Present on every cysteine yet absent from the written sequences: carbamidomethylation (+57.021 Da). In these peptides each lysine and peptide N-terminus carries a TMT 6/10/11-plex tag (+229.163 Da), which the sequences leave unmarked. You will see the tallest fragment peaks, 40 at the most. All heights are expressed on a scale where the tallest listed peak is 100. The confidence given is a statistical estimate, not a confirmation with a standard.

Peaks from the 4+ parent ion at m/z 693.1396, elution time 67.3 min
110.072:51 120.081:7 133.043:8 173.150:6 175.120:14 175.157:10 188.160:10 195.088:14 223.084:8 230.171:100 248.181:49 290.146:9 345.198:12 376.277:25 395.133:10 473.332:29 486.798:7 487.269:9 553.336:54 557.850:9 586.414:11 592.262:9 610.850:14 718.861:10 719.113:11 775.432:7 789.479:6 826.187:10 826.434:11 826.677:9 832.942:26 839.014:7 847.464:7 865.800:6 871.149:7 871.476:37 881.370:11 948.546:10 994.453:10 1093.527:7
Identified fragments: 133.043 (immonium C(cam)), 230.171 (intact tag), 345.198 (b1), 376.277 (y1), 553.336 (y6^2), 592.262 (b3), 610.850 (y7^2), 775.432 (b10^2), 789.479 (y8^2), 832.942 (b11^2), 839.014 (y9^2), 881.370 (b6), 994.453 (b7), 1093.527 (b8)
Candidate peptides:
1. DSCMGTLVVKN(deam)GGKEEK (99%)
Calculated monoisotopic mass: 2768.5224 Da
Error: +2.5 ppm
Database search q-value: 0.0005
Protein match: Complement C3 (C3, Q2UVX4)
Species: Bos taurus

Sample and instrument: The analysed material came from Bos taurus. Experimental condition: material: serum. The proteins had been digested by trypsin. Source instrument: Q Exactive.